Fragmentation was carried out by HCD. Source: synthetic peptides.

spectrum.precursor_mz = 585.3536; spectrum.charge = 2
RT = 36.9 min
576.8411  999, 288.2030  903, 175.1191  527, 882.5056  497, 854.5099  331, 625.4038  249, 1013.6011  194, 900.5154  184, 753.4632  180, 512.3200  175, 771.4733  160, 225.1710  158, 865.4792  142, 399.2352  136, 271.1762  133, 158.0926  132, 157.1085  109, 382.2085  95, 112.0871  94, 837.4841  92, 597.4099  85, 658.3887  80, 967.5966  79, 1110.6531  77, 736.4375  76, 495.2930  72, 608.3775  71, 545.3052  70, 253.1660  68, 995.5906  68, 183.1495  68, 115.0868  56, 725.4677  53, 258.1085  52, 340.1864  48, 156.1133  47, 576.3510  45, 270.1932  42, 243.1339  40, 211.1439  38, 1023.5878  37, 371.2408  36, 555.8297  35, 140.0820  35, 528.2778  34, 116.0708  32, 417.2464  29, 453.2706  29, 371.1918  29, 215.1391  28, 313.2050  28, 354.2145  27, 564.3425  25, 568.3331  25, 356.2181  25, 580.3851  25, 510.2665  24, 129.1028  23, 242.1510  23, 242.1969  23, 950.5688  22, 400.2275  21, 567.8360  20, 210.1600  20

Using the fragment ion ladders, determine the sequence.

Precursor: m/z 585.3536; charge: 2+; neutral mass: 1168.693 Da.

y ions: C-terminus first, starting mass water plus a proton (19.018):
y1 175.1191: +156.1013 = R
y2 288.2030: +113.0839 = L/I
y3 417.2464: +129.0434 = E
y4 545.3052: +128.0588 = Q
y5 658.3887: +113.0835 = L/I
y6 771.4733: +113.0846 = L/I
y7 900.5154: +129.0421 = E
y8 1013.6011: +113.0857 = L/I
Remaining mass between the last y ion and MH+: 156.10 = R

b ladder (N-terminus first), start = proton (1.007):
b2 270.1932: +269.1859 = possibly L/I + R (order not shown)
b3 399.2352: +129.0420 = E
b4 512.3200: +113.0848 = L/I
b5 625.4038: +113.0838 = L/I
b6 753.4632: +128.0594 = Q
b7 882.5056: +129.0424 = E
b8 995.5906: +113.0850 = L/I
From the end of the b ladder to the whole peptide (MH+, less water): 156.10 = R

Peptide: RLELIQELR | calculated mass: 1168.693 Da. The masses do not tell L from I, so that choice is not read from the ladders.

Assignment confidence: 99%
Peaks accounted for: 175.12 is y(1), 288.20 is y(2), 417.25 is y(3), 545.31 is y(4), 658.39 is y(5), 771.47 is y(6), 900.52 is y(7), 1013.60 is y(8), 270.19 is b(2), 399.24 is b(3), 512.32 is b(4), 625.40 is b(5), 313.21 is b(5)++, 753.46 is b(6), 882.51 is b(7), 995.59 is b(8), 157.11 is y(1)-H2O, 158.09 is y(1)-NH3, 271.18 is y(2)-NH3, 528.28 is y(4)-NH3, 253.17 is b(2)-NH3, 382.21 is b(3)-NH3, 495.29 is b(4)-NH3, 608.38 is b(5)-NH3, 736.44 is b(6)-NH3, 865.48 is b(7)-NH3, 242.20 is a(2), 371.24 is a(3), 597.41 is a(5), 725.47 is a(6), 854.51 is a(7), 967.60 is a(8), 576.35 is precursor-H2O++, 576.84 is precursor-NH3++, 215.14 is internal LE-CO, 242.15 is internal IQ, 243.13 is internal LE, 258.11 is internal QE, 356.22 is internal LEL, 371.19 is internal IQE, 112.09 is R-NH3 immonium